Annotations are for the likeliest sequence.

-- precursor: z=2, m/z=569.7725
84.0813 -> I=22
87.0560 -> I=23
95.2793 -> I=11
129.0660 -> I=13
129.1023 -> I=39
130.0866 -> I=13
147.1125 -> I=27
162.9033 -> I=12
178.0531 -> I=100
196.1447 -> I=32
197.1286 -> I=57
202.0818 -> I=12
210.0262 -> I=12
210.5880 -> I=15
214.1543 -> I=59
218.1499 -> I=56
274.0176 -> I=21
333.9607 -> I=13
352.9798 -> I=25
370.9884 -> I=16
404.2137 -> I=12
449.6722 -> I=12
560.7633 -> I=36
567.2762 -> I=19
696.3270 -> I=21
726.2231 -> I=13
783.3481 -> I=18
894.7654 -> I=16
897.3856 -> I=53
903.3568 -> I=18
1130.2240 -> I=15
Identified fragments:
y1 +K	147.11
y2 +A	218.15
y4 +AD	404.21
y5 +Y	567.28
y6 +E	696.33
y7 +S	783.35
y8 +N	897.39
y1-H2O	129.10
y1-NH3	130.09
a2	214.15
prec-H2O++	560.76
Imm-K-NH3	84.08
Imm-N	87.06
Putative IDs: {"QINSEYADAK": "99%"}
Share of listed intensity explained: 49%
Cleavages seen: 7 of 9
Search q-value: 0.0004
Measured neutral mass: 1137.530 Da

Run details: Sampled organism(s): Flavobacterium johnsoniae. Conditions of this sample: strain: CJ1827 (streptomycin-resistant derivative of ATCC 17061); material: cell lysate; medium: Casitone Yeast Extract (CYE); extract: anti-GFP co-immunoprecipitation after DSSO cross-linking. The digestion used trypsin. Mass spectrometer used: Q Exactive Plus. Where isotope peaks gave a fragment's charge, it was converted to its singly charged m/z.